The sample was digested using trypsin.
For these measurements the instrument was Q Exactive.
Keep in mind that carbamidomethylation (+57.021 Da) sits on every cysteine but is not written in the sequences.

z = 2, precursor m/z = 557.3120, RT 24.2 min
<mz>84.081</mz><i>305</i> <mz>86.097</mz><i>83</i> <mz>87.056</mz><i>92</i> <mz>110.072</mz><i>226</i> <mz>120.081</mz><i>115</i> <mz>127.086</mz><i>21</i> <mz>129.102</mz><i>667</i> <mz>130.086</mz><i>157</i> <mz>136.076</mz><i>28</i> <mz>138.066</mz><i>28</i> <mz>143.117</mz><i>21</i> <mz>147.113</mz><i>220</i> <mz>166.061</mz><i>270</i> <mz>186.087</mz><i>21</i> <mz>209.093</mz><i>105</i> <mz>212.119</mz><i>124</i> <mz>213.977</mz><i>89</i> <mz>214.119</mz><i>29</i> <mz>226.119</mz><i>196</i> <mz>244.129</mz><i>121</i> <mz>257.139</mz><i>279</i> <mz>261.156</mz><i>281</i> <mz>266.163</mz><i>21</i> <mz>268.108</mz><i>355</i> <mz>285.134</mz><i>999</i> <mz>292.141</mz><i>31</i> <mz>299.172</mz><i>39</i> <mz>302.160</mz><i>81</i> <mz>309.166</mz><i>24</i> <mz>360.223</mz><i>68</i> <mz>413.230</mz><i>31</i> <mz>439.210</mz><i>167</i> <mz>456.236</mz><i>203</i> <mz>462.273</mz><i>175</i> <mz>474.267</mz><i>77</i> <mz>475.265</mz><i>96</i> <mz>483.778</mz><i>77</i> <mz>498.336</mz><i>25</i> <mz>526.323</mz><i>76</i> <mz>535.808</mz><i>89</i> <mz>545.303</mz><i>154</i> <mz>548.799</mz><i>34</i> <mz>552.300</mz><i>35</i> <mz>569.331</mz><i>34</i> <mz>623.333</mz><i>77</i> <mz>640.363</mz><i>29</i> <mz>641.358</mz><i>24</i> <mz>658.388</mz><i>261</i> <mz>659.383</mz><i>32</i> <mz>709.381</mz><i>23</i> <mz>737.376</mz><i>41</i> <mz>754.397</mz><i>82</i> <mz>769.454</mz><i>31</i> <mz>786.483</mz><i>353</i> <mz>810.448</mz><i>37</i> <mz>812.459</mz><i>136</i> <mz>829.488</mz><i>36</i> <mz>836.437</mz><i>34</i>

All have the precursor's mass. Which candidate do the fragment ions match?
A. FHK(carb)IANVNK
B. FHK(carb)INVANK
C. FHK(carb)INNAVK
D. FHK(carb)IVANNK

The answer is A. Totals of matched b and y ions: 11 for A, 9 for B, 8 for C and 9 for D.

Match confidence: 90%
Identified fragments: 285.13 b2; 129.10 y1-H2O; 84.08 imm(K-NH3); 261.16 y2; 257.14 a2; 658.39 y6; 110.07 imm(H); 147.11 y1; 456.24 b3; 439.21 b3-NH3; 130.09 y1-NH3; 545.30 y5; 812.46 y7-NH3; 244.13 y2-NH3; 120.08 imm(F); 475.27 y8-NH3^2; 87.06 imm(N); 86.10 imm(L/I); 754.40 b6; 623.33 b5-NH3; 474.27 y4; 483.78 y8^2; 360.22 y3; 737.38 b6-NH3; 299.17 int IAN; 829.49 y7; 548.80 precursor-NH3^2; 836.44 b7-NH3; 214.12 int NV; 309.17 int HK(carb); 641.36 y6-NH3; 186.09 int AN